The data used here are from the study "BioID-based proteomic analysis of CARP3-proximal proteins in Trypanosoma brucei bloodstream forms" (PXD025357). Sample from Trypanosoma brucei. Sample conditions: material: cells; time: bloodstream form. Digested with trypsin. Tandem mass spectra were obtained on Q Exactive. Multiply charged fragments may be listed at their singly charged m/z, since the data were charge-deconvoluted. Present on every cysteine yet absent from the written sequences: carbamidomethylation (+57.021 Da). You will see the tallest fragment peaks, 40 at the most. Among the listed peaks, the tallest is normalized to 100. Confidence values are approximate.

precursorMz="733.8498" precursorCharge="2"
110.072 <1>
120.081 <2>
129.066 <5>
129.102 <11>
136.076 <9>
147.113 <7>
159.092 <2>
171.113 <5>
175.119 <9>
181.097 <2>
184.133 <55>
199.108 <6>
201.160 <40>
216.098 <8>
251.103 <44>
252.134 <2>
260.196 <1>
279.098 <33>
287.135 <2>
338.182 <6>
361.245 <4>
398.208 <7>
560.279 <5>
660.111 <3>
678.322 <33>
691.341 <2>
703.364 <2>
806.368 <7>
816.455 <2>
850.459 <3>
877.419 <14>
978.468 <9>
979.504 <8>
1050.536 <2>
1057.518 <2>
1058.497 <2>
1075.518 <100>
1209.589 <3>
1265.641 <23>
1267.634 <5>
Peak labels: y1 +R at 175.119, y2 +Y at 338.182, y5 +PNE at 678.322, y7 +AQ at 877.419, y8 +T at 978.468, y9 +P at 1075.518, b2 +DY at 279.098, y9-NH3 at 1058.497, a2 at 251.103, int. PT-CO at 171.113, int. PT-H2O at 181.097, int. PT at 199.108, imm. Y at 136.076
First choice: DYIPTAQPNEYR
Confidence: 99%
Modified residues: none
Formula: C65H95N17O22
Calculated monoisotopic mass: 1465.6838 Da
Cleavages seen: 7 of 11
From protein: Uncharacterized protein (Tb10.6k15.3580, Q38AQ1)
Protein positions: 175-186
Protein's organism: Trypanosoma brucei
Order taken from the database: D1-Y2, A6-Q7, P8-E10